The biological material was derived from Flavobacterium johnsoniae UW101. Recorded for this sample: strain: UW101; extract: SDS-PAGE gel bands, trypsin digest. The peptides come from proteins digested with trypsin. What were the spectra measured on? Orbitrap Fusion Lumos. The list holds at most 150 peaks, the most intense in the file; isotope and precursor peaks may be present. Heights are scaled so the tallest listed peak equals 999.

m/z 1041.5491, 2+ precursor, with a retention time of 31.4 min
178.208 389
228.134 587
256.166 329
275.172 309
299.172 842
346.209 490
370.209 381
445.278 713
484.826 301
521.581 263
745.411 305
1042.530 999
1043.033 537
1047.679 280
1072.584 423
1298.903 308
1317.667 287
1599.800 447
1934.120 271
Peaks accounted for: {"275.172": "y2 +QK", "346.209": "y3 +A", "445.278": "y4 +V", "1072.584": "y10", "1599.800": "y15", "228.134": "b2 +LN", "299.172": "b3 +A", "370.209": "b4 +A", "256.166": "AAL internal"}
Candidate: LNAALADVQNAQQNSVVAQK
How sure: 0.90
Monoisotopic mass: 2081.0865 Da; Bonds covered: 8 of 19; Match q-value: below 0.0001; From protein: Secretion protein HlyD family protein (Fjoh_1354, A5FK85); Taxon: Flavobacterium johnsoniae; Observed mass: 2081.084 Da